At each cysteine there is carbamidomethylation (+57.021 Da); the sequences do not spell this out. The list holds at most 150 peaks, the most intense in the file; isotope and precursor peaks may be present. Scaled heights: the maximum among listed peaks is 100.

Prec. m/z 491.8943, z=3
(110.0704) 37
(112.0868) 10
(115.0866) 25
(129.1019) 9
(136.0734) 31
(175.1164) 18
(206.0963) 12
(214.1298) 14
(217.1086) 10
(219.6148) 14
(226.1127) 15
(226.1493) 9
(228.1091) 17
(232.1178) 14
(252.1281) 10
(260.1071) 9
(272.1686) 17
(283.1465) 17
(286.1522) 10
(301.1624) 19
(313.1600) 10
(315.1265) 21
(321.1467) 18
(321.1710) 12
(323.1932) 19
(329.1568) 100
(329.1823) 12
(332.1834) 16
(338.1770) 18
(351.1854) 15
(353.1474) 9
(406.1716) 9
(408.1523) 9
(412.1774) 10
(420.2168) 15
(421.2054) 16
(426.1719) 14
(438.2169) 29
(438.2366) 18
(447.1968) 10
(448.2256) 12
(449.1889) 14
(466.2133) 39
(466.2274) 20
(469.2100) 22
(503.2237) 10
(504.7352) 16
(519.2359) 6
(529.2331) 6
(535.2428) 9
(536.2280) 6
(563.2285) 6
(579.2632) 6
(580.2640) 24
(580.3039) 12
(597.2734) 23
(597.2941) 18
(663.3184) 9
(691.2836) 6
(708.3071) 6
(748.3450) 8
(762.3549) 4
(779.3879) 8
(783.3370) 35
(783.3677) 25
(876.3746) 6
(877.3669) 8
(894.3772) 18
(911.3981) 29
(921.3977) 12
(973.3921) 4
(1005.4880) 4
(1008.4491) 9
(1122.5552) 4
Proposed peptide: DGRHPQGEQMYR
Assignment confidence: confident, 99%
PTMs: none; Elemental formula: C60H92N22O20S; Theoretical neutral mass: 1472.6579 Da; Precursor mass error: +2.2 ppm; Explained intensity: 50%; Cleavages seen: 9 of 11; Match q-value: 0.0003; Order taken from the database: D1-R3
Fragment assignments:
110.0704  immonium H
112.0868  immonium R-NH3
136.0734  immonium Y
175.1164  y1
214.1298  GR internal
301.1624  a3
315.1265  QGE internal
329.1568  b3
338.1770  y2
351.1854  GRH internal
412.1774  PQGE internal
438.2169  a4
447.1968  y7-H2O++
449.1889  b4-NH3
466.2133  b4
469.2100  y3
503.2237  b9++
504.7352  y8++
579.2632  y4-H2O
597.2734  y4
708.3071  y5-H2O
748.3450  b7
783.3370  y6
894.3772  y7-NH3
911.3981  y7
1008.4491  y8

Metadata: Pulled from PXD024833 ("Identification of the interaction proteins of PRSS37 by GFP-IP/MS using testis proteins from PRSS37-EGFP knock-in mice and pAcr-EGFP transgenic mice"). The sample was prepared from Mus musculus. Sample details: material: testis; genotype: pAcr-EGFP transgenic; extract: anti-GFP immunoprecipitation. Digest: trypsin. Instrument = TripleTOF 5600.